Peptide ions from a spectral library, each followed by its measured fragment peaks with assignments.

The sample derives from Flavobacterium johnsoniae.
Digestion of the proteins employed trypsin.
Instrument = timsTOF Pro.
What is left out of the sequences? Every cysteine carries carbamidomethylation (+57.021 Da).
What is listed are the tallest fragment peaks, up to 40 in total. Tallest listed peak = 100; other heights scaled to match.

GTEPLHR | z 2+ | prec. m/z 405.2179
1) ion at 242.113, 2
2) ion at 251.147, 2
3) ion at 262.153, 2
4) ion at 268.171, 3
5) ion at 270.109, 3 (b3-H2O)
6) ion at 277.140, 4
7) ion at 284.110, 2
8) ion at 295.152, 8 (y2-NH3)
9) ion at 312.178, 16 (y2)
10) ion at 317.176, 6 (y5-H2O++)
11) ion at 322.158, 2
12) ion at 331.187, 4
13) ion at 348.211, 5
14) ion at 349.204, 2
15) ion at 373.196, 2
16) ion at 375.218, 2
17) ion at 406.925, 2
18) ion at 408.240, 8 (y3-NH3)
19) ion at 419.219, 2
20) ion at 425.266, 26 (y3)
21) ion at 431.242, 3
22) ion at 435.243, 3
23) ion at 458.256, 2
24) ion at 459.213, 3
25) ion at 467.232, 2
26) ion at 474.323, 2
27) ion at 493.156, 3
28) ion at 504.286, 5
29) ion at 505.286, 14 (y4-NH3)
30) ion at 522.315, 100 (y4)
31) ion at 533.226, 3
32) ion at 537.347, 4
33) ion at 550.191, 2
34) ion at 574.325, 2
35) ion at 575.220, 2
36) ion at 633.346, 17 (y5-H2O)
37) ion at 651.368, 21 (y5)
38) ion at 653.240, 2
39) ion at 689.268, 2
40) ion at 795.212, 4
Estimated probability: 99%

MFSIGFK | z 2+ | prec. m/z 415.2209
1) ion at 193.773, 1
2) ion at 233.165, 10
3) ion at 252.109, 13
4) ion at 258.146, 13 (internal-SIG)
5) ion at 268.866, 13
6) ion at 288.224, 18
7) ion at 309.161, 8
8) ion at 330.021, 1
9) ion at 351.207, 35 (y3)
10) ion at 352.200, 7
11) ion at 359.107, 9
12) ion at 373.171, 12
13) ion at 375.202, 6
14) ion at 394.249, 8
15) ion at 435.196, 20
16) ion at 451.209, 11
17) ion at 464.285, 27 (y4)
18) ion at 475.247, 10
19) ion at 498.268, 8
20) ion at 500.260, 12
21) ion at 534.269, 7
22) ion at 546.345, 7
23) ion at 551.321, 38 (y5)
24) ion at 553.322, 12
25) ion at 562.189, 11
26) ion at 568.272, 8
27) ion at 630.932, 2
28) ion at 640.285, 13
29) ion at 680.384, 7 (y6-H2O)
30) ion at 698.392, 100 (y6)
31) ion at 708.351, 10
32) ion at 725.428, 5
33) ion at 741.449, 10
34) ion at 748.359, 13
35) ion at 811.183, 2
36) ion at 839.697, 2
37) ion at 879.320, 11
Estimated probability: 98%